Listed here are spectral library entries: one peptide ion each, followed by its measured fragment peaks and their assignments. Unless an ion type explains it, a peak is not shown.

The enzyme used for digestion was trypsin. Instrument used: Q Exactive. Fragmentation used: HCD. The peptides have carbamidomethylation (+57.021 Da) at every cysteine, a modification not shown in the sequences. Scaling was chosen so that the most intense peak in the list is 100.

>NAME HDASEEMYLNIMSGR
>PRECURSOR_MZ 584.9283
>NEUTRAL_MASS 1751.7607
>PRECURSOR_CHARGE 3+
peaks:
	104.053 24 = immonium M
	110.072 13 = immonium H
	136.076 100 = immonium Y
	175.118 7 = y1+
	228.135 8 = internal-LN
	253.091 10 = b2+
	319.173 21 = y3+
	411.164 9 = b4+
	450.212 53 = y4+
	540.207 9 = b5+
	563.297 24 = y5+
	669.247 44 = b6+
	677.339 69 = y6+
	773.402 9 = y7-NH3+
	790.430 33 = y7+
	800.289 63 = b7+
	936.456 11 = y8-NH3+
	953.484 15 = y8+
	963.344 26 = b8+
Match confidence: 0.99

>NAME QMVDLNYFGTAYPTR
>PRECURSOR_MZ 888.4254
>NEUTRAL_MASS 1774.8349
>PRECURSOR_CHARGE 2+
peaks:
	373.218 65 = y3+
	765.395 58 = y7+
	912.453 84 = y8+
	1075.521 67 = y9+
	1189.560 100 = y10+
	1417.651 55 = y12+
	1516.729 90 = y13+
Match confidence: 0.99

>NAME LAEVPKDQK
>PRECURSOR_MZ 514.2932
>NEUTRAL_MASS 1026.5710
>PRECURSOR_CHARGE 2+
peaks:
	102.055 7 = immonium E
	129.102 14 = y1-H2O+
	147.113 8 = y1+
	157.134 43 = a2+
	185.129 55 = b2+
	201.088 12 = internal-AE
	201.123 6 = internal-EV-CO
	226.155 15 = internal-PK
	229.119 5 = internal-EV
	257.161 15 = y2-H2O+
	258.145 24 = y2-NH3+
	275.172 13 = y2+
	308.178 5 = y5++
	314.171 45 = b3+
	341.183 20 = internal-PKD
	357.710 5 = y6++
	385.244 5 = a4+
	390.201 11 = y3+
	413.235 6 = b4+
	457.750 8 = y8++
	469.242 8 = internal-PKDQ
	518.295 6 = y4+
	597.334 11 = y5-H2O+
	598.320 8 = y5-NH3+
	615.346 100 = y5+
	714.416 21 = y6+
	753.417 10 = b7+
	825.440 8 = y7-H2O+
	843.457 25 = y7+
	914.499 15 = y8+
Match confidence: 0.99

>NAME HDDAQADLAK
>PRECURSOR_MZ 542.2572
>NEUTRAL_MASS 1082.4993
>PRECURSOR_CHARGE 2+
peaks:
	110.072 100 = immonium H
	129.102 36 = y1-H2O+
	130.086 30 = y1-NH3+
	147.113 41 = y1+
	218.150 30 = y2+
	253.093 26 = b2+
	331.234 15 = y3+
	368.118 8 = b3+
	439.154 9 = b4+
	517.304 9 = y5+
	567.215 12 = b5+
	753.280 68 = b7+
	831.411 18 = y8+
	866.358 19 = b8+
	946.441 16 = y9+
Match confidence: 0.99